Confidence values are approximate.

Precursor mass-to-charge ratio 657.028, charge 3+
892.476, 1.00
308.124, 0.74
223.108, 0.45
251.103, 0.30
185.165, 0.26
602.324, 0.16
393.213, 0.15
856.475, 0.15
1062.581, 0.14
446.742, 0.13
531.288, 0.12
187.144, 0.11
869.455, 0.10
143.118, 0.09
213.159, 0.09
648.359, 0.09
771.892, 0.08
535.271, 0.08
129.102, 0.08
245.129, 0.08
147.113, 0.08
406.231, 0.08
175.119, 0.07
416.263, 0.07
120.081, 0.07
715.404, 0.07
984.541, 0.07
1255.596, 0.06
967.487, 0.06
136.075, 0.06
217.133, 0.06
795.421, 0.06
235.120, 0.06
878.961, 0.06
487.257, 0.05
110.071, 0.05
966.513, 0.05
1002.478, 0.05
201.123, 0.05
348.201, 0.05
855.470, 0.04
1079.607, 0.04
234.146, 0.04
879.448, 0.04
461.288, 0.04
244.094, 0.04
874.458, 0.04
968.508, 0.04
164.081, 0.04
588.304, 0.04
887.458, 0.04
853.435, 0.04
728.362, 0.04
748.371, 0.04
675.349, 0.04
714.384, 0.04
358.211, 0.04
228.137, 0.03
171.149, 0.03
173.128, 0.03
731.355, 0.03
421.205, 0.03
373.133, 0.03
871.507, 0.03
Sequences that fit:
- LVTIN[Deamidated]QEWKPIEELQK	low
Measured neutral mass: 1968.062 Da
Ions assigned:
  129.102 y1-H2O
  147.113 y1
  185.165 a2
  213.159 b2
  714.384 y11++
  771.892 y12++
  856.475 y7
  878.961 y14++
  967.487 b8-H2O

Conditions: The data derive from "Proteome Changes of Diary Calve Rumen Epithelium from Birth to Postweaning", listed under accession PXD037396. The analysed material came from Bos taurus. Sample conditions: strain: Holstein; material: rumen epithelium. Proteins were digested with trypsin. Fragmentation: HCD; instrument: Q Exactive HF.